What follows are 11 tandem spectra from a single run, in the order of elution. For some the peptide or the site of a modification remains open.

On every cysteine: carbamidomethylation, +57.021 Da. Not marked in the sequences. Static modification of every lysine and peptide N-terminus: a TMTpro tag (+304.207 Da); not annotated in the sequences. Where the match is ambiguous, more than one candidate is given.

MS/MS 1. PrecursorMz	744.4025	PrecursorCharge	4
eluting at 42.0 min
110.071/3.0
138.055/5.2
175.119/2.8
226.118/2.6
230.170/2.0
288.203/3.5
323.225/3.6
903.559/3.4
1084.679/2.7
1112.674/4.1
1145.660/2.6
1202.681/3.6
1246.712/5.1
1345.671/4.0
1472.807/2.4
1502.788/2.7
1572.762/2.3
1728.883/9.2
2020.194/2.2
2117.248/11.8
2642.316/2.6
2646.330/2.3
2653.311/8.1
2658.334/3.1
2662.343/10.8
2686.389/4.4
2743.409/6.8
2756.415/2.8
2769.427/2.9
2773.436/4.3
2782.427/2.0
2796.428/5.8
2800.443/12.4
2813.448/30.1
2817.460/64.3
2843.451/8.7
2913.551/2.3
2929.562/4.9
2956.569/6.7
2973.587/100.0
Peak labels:
m/z 175.119: y1 +R
m/z 288.203: y2 +L
m/z 1202.681: y7
m/z 1502.788: y10 +GNE
m/z 1728.883: y12 +PE
m/z 1145.660: b7
m/z 1246.712: b8 +T
m/z 1472.807: b10 +PE
m/z 110.071: H immonium
Possible identities:
  ERPPTFLTPEGNESHKEELR: 90%
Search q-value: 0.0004
Observed mass: 2973.581 Da

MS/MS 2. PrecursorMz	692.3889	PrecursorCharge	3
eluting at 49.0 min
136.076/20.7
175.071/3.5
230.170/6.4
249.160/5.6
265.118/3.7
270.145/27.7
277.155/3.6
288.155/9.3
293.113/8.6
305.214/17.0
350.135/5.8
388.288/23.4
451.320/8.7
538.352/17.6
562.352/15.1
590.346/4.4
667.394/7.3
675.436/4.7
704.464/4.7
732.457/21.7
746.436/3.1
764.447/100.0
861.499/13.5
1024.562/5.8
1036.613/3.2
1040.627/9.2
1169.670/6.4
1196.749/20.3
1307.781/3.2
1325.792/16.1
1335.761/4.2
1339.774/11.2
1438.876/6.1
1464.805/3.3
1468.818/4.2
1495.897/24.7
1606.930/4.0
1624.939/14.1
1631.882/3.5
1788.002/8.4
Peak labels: no ion series assigned
Possible identities: no confident match
Observed mass: 2074.145 Da

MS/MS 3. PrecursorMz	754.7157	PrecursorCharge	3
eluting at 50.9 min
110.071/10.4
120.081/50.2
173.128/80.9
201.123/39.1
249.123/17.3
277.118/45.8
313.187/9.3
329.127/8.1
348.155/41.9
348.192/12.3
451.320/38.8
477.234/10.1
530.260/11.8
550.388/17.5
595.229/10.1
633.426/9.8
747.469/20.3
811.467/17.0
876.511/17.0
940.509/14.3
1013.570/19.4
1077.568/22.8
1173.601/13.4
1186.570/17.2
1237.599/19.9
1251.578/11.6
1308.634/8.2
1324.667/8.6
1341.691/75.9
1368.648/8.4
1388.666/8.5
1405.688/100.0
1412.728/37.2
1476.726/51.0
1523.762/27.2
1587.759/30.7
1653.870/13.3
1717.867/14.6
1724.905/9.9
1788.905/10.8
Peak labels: no ion series assigned
Possible identities: unknown
Observed mass: 2261.125 Da

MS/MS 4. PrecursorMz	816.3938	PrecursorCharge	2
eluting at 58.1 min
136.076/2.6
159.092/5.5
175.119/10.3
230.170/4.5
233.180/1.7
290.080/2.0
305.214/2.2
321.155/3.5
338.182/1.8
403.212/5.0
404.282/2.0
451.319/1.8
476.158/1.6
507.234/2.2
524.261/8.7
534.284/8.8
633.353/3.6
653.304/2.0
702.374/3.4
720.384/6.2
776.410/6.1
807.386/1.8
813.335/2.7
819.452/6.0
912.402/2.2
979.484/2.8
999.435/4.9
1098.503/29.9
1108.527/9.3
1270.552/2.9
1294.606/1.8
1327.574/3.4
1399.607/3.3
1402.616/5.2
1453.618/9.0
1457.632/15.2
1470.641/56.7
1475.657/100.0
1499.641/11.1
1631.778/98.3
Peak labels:
m/z 175.119: y1 +R
m/z 338.182: y2 +Y
m/z 524.261: y3 +W
m/z 653.304: y4 +E
m/z 813.335: y5 +C
m/z 912.402: y6 +V
m/z 999.435: y7 +S
m/z 1098.503: y8 +V
m/z 1270.552: y10 +GD
m/z 534.284: b3 +GGD
m/z 633.353: b4 +V
m/z 720.384: b5 +S
m/z 819.452: b6 +V
m/z 979.484: b7 +C
m/z 1108.527: b8 +E
m/z 1294.606: b9 +W
m/z 321.155: y2-NH3
m/z 507.234: y3-NH3
m/z 702.374: b5-H2O
m/z 807.386: parent-H2O^2+
m/z 1631.778: parent
m/z 476.158: internal CEW
m/z 136.076: Y immonium
m/z 159.092: W immonium
m/z 305.214: intact tag
Possible identities:
  GGDVSVCEWYR: 99%
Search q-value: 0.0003
Observed mass: 1630.773 Da

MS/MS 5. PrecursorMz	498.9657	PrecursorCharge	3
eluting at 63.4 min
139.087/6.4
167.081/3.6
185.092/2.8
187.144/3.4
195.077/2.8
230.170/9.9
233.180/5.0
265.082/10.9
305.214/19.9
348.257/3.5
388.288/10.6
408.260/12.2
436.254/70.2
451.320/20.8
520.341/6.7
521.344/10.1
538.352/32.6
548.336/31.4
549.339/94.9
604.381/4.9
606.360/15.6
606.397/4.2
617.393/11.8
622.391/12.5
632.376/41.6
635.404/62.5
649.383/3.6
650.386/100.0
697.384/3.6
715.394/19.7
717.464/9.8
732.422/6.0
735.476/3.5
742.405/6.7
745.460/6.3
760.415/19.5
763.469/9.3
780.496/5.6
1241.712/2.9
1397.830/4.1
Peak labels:
m/z 451.320: y1 +K
m/z 622.391: y3 +NG
m/z 735.476: y4 +L
m/z 632.376: b3 +AQQ
m/z 717.464: y4-H2O
m/z 348.257: a1
m/z 604.381: a3
Possible identities:
  AQQQLNGK: 40%
  something else: 60%
Observed mass: 1493.875 Da

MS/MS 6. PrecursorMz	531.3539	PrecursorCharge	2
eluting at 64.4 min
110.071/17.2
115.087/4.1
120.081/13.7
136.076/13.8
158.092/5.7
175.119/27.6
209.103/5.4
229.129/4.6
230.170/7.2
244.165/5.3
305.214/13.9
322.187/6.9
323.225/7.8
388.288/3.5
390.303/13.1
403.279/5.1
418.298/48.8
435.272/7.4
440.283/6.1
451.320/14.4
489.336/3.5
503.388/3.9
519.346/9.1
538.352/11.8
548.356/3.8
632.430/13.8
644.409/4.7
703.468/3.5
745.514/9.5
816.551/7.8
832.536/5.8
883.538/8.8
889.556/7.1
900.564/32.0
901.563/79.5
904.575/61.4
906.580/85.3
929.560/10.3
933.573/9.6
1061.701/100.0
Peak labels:
m/z 175.119: y1 +R
m/z 644.409: y6
m/z 418.298: b1 +L
m/z 519.346: b2 +T
m/z 632.430: b3 +I
m/z 745.514: b4 +L
m/z 816.551: b5 +A
m/z 158.092: y1-NH3
m/z 229.129: y2-NH3
m/z 390.303: a1
m/z 1061.701: parent
m/z 305.214: intact tag
Possible identities:
  LTILAAR: 85%
  something else: 15%
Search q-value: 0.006
Observed mass: 1060.693 Da

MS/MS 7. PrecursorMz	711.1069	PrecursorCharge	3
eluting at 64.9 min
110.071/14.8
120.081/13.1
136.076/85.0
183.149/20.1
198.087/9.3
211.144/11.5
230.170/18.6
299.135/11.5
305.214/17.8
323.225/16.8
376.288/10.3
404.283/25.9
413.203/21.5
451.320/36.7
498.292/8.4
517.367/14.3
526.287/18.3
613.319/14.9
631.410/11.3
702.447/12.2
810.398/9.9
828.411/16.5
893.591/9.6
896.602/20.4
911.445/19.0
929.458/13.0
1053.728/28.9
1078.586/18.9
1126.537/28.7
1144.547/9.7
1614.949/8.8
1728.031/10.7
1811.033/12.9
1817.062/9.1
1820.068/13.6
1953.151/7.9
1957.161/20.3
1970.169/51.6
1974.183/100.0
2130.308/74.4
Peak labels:
m/z 451.320: y1 +K
m/z 1614.949: y8
m/z 1728.031: y9 +L
m/z 404.283: b1 +V
m/z 517.367: b2 +L
m/z 631.410: b3 +N
m/z 376.288: a1
m/z 120.081: F immonium
m/z 305.214: intact tag
Possible identities:
  VLNIDQKNFK: 65%
  something else: 35%
Observed mass: 2130.299 Da

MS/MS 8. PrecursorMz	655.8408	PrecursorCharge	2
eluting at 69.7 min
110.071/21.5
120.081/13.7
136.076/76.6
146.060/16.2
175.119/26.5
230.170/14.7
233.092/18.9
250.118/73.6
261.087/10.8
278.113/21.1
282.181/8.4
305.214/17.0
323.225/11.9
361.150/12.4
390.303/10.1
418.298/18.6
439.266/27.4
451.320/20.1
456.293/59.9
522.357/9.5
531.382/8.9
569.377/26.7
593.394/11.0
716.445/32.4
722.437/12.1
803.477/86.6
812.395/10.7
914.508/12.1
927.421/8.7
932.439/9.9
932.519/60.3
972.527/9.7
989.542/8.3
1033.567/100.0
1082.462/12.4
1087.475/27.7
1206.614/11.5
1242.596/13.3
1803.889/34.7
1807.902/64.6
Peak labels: no ion series assigned
Possible identities: unassigned
Observed mass: 1309.667 Da

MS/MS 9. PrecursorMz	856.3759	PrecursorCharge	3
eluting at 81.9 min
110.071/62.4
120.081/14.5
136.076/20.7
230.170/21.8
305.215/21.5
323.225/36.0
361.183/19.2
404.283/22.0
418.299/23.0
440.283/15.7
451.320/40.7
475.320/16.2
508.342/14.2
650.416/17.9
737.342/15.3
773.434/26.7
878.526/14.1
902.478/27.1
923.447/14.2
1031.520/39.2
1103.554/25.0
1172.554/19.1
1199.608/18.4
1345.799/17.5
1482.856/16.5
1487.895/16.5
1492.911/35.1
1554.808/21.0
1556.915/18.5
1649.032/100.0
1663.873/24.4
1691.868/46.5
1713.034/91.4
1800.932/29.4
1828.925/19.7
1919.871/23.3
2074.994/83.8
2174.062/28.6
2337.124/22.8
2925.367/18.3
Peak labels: no ion series assigned
Possible identities: no confident match
Observed mass: 2566.106 Da

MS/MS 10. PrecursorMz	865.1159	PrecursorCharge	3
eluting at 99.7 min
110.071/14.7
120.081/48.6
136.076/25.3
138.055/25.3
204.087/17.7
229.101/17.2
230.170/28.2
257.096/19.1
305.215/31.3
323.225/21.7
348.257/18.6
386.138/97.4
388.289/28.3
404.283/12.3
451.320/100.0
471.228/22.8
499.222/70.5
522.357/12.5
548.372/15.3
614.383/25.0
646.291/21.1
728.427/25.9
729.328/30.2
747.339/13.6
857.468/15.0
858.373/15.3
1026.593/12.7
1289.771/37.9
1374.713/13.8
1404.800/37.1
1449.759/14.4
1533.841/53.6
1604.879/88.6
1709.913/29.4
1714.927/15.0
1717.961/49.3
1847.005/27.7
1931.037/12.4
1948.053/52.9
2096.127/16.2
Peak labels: no ion series assigned
Possible identities: unassigned
Observed mass: 2592.326 Da

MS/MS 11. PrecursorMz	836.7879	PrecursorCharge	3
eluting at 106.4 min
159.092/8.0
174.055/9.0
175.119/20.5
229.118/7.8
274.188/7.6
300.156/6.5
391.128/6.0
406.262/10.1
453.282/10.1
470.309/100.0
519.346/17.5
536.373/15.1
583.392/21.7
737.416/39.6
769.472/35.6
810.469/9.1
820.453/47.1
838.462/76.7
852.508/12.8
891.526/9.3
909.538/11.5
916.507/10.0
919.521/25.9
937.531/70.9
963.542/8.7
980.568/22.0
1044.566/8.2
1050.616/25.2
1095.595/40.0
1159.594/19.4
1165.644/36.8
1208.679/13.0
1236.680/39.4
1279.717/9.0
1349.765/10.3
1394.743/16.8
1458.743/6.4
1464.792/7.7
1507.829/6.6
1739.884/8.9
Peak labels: no ion series assigned
Possible identities: unknown
Observed mass: 2507.342 Da

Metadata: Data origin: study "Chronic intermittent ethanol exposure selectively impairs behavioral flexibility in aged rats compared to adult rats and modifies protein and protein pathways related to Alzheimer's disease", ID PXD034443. The sample originates from Rattus norvegicus. Recorded for this sample: material: hippocampus; time: young adult (8 weeks old at start); tmt mix: ethanol gavage and water gavage rats; fraction: 20. Digestion of the proteins employed trypsin. MS instrument: Q Exactive HF.